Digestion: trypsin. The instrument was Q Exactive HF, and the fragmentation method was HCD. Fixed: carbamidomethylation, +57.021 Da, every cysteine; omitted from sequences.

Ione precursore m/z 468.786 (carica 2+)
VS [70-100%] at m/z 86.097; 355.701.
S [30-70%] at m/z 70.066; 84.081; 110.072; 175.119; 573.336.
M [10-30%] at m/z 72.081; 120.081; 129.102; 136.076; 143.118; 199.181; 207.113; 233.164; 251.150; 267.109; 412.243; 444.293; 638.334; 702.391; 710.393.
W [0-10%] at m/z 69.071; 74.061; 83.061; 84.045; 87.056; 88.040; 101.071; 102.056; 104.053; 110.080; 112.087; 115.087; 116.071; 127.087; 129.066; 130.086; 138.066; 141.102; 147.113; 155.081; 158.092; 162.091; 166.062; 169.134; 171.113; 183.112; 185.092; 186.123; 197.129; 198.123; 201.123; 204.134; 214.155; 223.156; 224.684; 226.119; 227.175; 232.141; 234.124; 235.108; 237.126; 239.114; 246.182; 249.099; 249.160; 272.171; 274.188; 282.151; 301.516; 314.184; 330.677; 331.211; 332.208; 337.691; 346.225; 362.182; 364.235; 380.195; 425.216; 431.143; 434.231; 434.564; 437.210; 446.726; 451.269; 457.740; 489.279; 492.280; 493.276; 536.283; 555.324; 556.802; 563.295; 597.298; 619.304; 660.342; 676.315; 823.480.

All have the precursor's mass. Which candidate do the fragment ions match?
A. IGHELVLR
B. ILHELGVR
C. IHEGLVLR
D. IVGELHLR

B, sequence ILHELGVR. Counting the matched b and y ions gives 5 for A, 12 for B, 6 for C and 3 for D.

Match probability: 99%
Ion assignments: 72.081 V immonium, 84.045 E-H2O immonium, 86.097 L/I immonium, 102.056 E immonium, 110.072 H immonium, 112.087 R-NH3 immonium, 143.118 int LG-CO, 158.092 y(1)-NH3, 171.113 int LG, 175.119 y(1), 199.181 a(2), 223.156 int LH-CO, 227.175 b(2), 239.114 int HE-CO, 249.099 int HE-H2O, 251.150 int LH, 267.109 int HE, 274.188 y(2), 314.184 y(3)-NH3, 331.211 y(3), 346.225 b(3)-H2O, 355.701 y(6)++, 362.182 int LHE-H2O, 364.235 b(3), 380.195 int LHE, 412.243 y(7)++, 444.293 y(4), 493.276 b(4), 555.324 y(5)-H2O, 573.336 y(5), 710.393 y(6), 823.480 y(7)